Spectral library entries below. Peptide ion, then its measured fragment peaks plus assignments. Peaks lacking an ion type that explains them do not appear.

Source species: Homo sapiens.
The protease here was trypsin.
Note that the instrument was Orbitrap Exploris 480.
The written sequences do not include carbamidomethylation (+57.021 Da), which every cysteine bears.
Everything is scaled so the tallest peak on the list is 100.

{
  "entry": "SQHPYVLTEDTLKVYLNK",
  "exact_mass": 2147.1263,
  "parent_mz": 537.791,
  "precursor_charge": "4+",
  "mzs": [129.1022, 130.0864, 136.0756, 147.1126, 187.1439, 203.1026, 215.1388, 231.0972, 233.1279, 235.1193, 244.1299, 261.1224, 261.1565, 335.1465, 346.1246, 353.1569, 374.2404, 489.8030, 547.3168, 585.2759, 611.8384, 613.2723, 636.3724, 662.3618, 684.3459, 695.3174, 709.8950, 712.3423, 718.9033, 764.4666, 825.4277, 877.5509, 978.5955, 1093.6285],
  "intensities": [100, 17, 27, 31, 20, 31, 13, 21, 15, 10, 12, 12, 38, 19, 13, 60, 16, 11, 28, 17, 34, 70, 27, 98, 20, 10, 10, 86, 38, 27, 11, 13, 13, 18],
  "ion": ["y1-H2O+", "y1-NH3+", "imm(Y)", "y1+", "LT-CO internal", "TE-CO internal", "LT internal", "TE internal", "PY-CO internal", "HP internal", "y2-NH3+", "PY internal", "y2+", "b3-H2O+", "TED internal", "b3+", "y3+", "y8++", "y9++", "a5+", "y10++", "b5+", "y5+", "y11++", "a6+", "b6-NH3+", "y12-H2O++", "b6+", "y12++", "y6+", "b7+", "y7+", "y8+", "y9+"]
}
Match confidence: 0.99